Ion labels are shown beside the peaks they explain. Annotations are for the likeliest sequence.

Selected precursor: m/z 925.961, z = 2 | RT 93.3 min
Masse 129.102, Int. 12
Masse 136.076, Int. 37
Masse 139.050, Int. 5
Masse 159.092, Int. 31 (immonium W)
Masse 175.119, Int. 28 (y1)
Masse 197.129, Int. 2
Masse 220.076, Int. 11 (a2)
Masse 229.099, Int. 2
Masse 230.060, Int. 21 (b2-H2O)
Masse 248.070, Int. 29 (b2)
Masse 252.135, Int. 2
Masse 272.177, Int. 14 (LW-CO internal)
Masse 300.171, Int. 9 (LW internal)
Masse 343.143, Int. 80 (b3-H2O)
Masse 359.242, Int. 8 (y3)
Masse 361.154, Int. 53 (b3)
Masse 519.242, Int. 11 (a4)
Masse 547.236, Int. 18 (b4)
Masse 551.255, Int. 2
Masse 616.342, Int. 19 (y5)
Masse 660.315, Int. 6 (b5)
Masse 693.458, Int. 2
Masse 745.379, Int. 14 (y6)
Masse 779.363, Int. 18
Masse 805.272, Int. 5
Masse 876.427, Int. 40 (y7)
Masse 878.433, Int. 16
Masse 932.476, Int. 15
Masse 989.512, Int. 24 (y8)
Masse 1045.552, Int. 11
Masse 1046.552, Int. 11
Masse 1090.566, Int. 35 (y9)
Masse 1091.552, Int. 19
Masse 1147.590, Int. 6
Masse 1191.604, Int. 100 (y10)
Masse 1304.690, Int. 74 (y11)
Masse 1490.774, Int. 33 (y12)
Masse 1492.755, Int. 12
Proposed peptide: C[+57.0215]SLWLTTLMEQELAR
Estimated confidence: 99%
Other contenders: none
PTMs: carbamidomethylation on C1
Elemental formula: C80H131N21O25S2
Monoisotopic mass: 1849.9066 Da
Share of listed intensity explained: 79%
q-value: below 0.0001
Observed mass: 1849.907 Da
Order taken from the database: C1-S2, Q11-E12, L13-A14

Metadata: Sample species: Arabidopsis thaliana. The study sought candidate interactors of post-Golgi Rab GTPases in Arabidopsis roots. GFP-tagged RAB-A5c, RAB-A2a and RAB-G3f were pulled down with anti-GFP beads from crosslinked microsomes, with untagged wild-type Col-0 plants as control, about three replicates per line. Interactor lists were ranked by comparing the proteomes. Sample details: strain: Col-0; material: roots; treatment: naphthyl acetic acid; dose: 5 µM; time: 3 days after treatment (17 days growth); medium: 0.3x Murashige and Skoog, 1% sucrose, liquid; extract: anti-GFP co-immunoprecipitation of crosslinked microsomes. Protease for the digest: trypsin. MS used: Q Exactive.